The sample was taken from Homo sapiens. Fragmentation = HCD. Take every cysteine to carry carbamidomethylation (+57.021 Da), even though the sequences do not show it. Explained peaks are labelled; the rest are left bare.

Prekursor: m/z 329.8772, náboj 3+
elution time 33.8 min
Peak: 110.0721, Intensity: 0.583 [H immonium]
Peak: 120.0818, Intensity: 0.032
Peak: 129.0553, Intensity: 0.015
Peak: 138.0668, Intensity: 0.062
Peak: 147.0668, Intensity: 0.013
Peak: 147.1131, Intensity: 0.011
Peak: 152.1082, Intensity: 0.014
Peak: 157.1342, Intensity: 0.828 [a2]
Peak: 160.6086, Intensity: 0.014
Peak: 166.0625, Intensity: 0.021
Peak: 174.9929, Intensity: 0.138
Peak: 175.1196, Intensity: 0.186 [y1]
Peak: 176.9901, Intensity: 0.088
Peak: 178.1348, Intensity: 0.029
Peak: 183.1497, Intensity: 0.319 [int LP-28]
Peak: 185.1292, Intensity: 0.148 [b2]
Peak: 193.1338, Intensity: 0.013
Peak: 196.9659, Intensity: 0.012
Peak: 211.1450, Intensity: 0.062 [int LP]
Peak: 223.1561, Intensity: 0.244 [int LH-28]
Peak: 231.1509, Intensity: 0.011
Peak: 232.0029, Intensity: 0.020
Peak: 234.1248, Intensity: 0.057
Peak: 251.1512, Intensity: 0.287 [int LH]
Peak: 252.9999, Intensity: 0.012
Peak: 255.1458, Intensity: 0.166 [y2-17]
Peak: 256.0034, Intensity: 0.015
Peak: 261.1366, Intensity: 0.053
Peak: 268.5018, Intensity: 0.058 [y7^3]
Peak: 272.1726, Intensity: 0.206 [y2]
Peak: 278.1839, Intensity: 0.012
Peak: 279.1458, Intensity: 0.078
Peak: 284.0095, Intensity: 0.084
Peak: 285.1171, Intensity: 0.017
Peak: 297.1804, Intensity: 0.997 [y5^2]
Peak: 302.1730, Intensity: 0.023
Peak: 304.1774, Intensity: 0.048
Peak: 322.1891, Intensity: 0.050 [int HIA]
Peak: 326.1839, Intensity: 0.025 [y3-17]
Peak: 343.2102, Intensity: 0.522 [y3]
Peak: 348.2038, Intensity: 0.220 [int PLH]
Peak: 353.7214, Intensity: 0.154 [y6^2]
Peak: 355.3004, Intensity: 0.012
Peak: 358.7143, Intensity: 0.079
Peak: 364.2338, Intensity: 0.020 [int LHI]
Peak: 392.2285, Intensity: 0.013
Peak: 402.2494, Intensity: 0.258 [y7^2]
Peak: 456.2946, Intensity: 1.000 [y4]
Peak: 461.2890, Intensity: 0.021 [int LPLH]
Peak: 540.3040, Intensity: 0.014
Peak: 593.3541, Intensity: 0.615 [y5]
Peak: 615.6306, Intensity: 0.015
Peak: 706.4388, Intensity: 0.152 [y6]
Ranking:
#1 ALPLHIAPR, probability 99%
Theoretical neutral mass: 986.6025 Da
Cleavages seen: 7 of 8
Species: Homo sapiens
Precursor neutral mass: 986.610 Da
Order not shown by the fragments: A1-L2